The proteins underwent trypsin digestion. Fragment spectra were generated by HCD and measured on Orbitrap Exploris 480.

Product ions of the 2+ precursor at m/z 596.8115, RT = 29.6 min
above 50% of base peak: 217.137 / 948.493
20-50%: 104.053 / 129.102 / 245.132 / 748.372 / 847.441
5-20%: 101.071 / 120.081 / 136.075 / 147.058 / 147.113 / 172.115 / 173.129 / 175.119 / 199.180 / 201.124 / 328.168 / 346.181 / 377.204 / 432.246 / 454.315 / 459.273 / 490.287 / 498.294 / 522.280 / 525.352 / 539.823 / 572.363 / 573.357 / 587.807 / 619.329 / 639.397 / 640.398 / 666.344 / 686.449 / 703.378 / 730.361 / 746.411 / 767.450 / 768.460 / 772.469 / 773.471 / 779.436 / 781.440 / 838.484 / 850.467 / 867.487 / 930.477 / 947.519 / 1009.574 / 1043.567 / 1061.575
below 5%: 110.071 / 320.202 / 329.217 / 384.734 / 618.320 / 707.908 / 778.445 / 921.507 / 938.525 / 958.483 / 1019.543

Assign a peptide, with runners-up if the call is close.
MLTVEELTEK [0.99]

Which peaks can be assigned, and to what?
  104.05 immonium M
  129.10 y1-H2O
  147.11 y1
  173.13 internal TV-CO
  201.12 internal TV
  217.14 a2
  245.13 b2
  328.17 b3-H2O
  346.18 b3
  377.20 y3
  490.29 y4
  522.28 y9-H2O^2
  587.81 prec-H2O^2
  619.33 y5
  730.36 y6-H2O
  748.37 y6
  847.44 y7
  930.48 y8-H2O
  948.49 y8
  1043.57 y9-H2O
  1061.58 y9

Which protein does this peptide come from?
Aspartate-semialdehyde dehydrogenase (asd, B2URK5), residues 53 to 62.

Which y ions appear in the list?
y1, y3, y4, y5, y6, y7, y8 and y9.

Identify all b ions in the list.
b2 and b3.

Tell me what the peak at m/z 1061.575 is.
m/z 1061.575 is identified as y9, representing the last 9 residues (LTVEELTEK), charge 1+.